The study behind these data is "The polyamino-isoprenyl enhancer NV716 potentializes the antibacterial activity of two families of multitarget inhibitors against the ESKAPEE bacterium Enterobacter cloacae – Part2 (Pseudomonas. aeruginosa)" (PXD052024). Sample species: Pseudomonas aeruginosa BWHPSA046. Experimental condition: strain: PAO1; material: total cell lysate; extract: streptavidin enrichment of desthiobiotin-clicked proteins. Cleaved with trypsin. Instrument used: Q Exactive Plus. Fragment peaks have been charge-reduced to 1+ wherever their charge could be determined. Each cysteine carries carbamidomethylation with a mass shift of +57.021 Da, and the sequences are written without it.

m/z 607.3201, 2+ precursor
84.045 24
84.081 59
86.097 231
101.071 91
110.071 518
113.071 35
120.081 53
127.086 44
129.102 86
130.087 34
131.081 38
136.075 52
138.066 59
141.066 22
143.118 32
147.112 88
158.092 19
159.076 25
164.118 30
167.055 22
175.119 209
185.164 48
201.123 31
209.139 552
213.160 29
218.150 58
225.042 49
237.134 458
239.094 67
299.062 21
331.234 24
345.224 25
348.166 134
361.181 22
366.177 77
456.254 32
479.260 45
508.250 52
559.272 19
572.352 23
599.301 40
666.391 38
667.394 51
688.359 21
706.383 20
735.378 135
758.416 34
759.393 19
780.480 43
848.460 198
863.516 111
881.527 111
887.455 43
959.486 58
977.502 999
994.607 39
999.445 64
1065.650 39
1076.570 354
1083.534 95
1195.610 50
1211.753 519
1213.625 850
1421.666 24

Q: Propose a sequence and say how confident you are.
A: HVEIQVFADR (confidence 99%)

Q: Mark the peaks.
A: imm(E-H2O) (84.045), imm(L/I) (86.097), imm(Q) (101.071), imm(H) (110.071), imm(F) (120.081), y1-NH3 (158.092), y1 (175.119), a2 (209.139), b2 (237.134), b3-H2O (348.166), y3 (361.181), b3 (366.177), b4 (479.260), y4 (508.250), b6 (706.383), y6 (735.378), y7 (848.460), y8-H2O (959.486), y8 (977.502), y9 (1076.570), precursor (1213.625)

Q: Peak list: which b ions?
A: b2, b3, b4 and b6.

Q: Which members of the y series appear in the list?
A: y1, y3, y4, y6, y7, y8 and y9.

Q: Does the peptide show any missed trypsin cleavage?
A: No missed sites.

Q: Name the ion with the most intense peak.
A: The peak at m/z 977.502 is y8: the last 8 residues (EIQVFADR), charge 1+.